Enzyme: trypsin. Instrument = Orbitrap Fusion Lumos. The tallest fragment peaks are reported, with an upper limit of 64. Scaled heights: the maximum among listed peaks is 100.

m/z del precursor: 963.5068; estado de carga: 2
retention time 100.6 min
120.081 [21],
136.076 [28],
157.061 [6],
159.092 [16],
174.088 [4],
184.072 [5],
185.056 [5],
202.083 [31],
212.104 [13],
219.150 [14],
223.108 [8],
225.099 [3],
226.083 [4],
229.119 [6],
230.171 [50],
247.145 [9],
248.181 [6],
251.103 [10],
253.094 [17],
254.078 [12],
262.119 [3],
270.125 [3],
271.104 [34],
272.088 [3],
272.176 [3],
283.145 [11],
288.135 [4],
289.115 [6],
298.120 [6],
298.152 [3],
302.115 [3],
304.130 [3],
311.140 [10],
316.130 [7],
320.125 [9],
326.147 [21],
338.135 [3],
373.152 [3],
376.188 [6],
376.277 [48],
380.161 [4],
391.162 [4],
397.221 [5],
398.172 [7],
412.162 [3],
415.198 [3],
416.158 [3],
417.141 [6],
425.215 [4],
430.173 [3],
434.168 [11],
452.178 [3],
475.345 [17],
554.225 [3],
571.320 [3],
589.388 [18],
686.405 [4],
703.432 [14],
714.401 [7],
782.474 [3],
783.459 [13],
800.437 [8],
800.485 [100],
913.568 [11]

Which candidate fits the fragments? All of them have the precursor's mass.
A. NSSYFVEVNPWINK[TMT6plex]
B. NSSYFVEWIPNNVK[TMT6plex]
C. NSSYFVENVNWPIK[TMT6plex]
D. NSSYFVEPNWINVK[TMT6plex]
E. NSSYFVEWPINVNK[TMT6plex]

(B)
Tally of matched b and y ions: 4 for A, 9 for B, 4 for C, 6 for D and 7 for E.

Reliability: high, 99%
Fragment annotation: imm F = 120.08; imm Y = 136.08; imm W = 159.09; a2 = 174.09; b2-H2O = 184.07; b2-NH3 = 185.06; b2 = 202.08; int PN = 212.10; int FV-CO = 219.15; int SY-CO = 223.11; int VE = 229.12; tag ion = 230.17; int FV = 247.15; int SY = 251.10; b3-H2O = 271.10; b3-NH3 = 272.09; int YF-CO = 283.15; int EW-CO = 288.14; b3 = 289.12; int EW-H2O = 298.12; int YF = 311.14; int EW = 316.13; int SSY-H2O = 320.13; int PNN = 326.15; int SSY = 338.14; int FVE = 376.19; y1 = 376.28; int SYF-H2O = 380.16; int SYF = 398.17; int VEW = 415.20; int PNNV = 425.22; b4-H2O = 434.17; b4 = 452.18; y2 = 475.35; y3 = 589.39; y4-NH3 = 686.41; y4 = 703.43; y5-NH3 = 783.46; y5 = 800.49; y6 = 913.57